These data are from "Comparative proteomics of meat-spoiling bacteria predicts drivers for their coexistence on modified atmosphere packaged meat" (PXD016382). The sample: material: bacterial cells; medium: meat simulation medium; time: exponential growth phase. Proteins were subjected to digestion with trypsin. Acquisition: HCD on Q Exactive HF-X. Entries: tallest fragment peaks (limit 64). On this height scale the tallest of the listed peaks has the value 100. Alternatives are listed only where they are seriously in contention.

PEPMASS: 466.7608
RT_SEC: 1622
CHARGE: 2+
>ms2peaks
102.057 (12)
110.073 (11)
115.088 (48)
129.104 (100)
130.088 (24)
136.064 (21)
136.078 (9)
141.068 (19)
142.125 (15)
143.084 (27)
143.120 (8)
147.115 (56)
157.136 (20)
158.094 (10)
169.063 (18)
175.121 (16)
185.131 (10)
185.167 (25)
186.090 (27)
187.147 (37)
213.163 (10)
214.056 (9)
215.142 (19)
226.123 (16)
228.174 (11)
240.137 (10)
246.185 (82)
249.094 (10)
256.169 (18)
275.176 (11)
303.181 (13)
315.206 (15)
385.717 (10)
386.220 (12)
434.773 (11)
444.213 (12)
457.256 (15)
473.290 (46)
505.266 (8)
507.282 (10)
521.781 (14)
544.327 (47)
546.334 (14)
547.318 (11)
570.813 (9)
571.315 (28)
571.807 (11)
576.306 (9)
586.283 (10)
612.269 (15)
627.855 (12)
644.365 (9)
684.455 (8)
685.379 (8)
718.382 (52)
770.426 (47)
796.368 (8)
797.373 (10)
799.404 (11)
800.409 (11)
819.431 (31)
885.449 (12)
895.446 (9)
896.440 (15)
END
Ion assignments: 147.115 [y1 +K], 275.176 [y2 +Q], 546.334 [y5 +ASI], 718.382 [y7 +GD], 819.431 [y8 +T], 215.142 [b2 +LT], 129.104 [y1-H2O], 130.088 [y1-NH3], 187.147 [a2]
Proposed peptide: LTGDASIQK (90%)
Calculated monoisotopic mass: 931.4975 Da | Intensity explained: 27% | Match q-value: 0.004 | Neutral mass: 931.507 Da